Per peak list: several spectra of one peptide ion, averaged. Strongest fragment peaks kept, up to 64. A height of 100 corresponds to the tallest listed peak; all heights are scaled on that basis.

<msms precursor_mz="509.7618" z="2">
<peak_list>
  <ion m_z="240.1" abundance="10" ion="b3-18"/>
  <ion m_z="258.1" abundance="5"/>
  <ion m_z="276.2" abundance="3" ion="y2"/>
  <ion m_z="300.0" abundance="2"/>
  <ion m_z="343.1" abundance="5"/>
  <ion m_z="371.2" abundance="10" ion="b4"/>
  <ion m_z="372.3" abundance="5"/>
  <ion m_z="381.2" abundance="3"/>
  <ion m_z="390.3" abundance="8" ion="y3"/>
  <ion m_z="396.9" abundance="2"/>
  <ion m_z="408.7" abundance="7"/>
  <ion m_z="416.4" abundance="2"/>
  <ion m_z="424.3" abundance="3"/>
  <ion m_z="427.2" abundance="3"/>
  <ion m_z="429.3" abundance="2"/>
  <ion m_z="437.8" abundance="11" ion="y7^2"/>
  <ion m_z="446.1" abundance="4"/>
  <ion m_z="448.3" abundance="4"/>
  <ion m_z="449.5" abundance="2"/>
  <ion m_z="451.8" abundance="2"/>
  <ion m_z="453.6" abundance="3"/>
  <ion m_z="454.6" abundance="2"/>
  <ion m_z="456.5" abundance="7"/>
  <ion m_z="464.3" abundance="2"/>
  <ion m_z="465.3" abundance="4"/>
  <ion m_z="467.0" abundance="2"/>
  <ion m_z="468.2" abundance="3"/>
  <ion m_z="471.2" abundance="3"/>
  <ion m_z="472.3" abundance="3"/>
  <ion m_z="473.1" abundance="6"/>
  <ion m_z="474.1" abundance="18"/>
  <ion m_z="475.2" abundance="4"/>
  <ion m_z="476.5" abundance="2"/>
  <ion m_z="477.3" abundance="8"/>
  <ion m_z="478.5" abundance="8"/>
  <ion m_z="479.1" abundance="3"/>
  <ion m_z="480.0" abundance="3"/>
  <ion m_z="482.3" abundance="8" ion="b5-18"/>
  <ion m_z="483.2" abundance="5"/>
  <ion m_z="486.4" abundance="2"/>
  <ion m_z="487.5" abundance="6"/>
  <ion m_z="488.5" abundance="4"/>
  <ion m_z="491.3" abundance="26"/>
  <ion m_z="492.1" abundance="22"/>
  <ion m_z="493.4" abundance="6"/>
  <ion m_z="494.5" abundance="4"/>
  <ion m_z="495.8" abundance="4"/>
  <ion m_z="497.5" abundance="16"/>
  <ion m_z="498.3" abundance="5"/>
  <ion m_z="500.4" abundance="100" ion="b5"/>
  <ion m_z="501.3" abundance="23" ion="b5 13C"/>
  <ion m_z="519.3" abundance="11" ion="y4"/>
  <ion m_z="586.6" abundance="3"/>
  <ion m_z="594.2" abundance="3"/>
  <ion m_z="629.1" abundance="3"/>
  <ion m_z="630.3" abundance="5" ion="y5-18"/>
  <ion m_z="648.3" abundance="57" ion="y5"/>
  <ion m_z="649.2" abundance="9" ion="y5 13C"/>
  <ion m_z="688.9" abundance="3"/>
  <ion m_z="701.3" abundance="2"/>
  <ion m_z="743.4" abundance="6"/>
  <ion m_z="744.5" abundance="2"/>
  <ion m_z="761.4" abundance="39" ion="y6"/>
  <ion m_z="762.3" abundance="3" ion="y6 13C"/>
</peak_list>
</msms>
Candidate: GSIIEENTR [99%]
Mods: none | Calculated mass: 1017.5091 Da | Organism: Schizosaccharomyces pombe

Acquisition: The sample was obtained from Schizosaccharomyces pombe. Spectra were acquired by CID fragmentation. The fragment scans are low resolution (about ±0.5 m/z).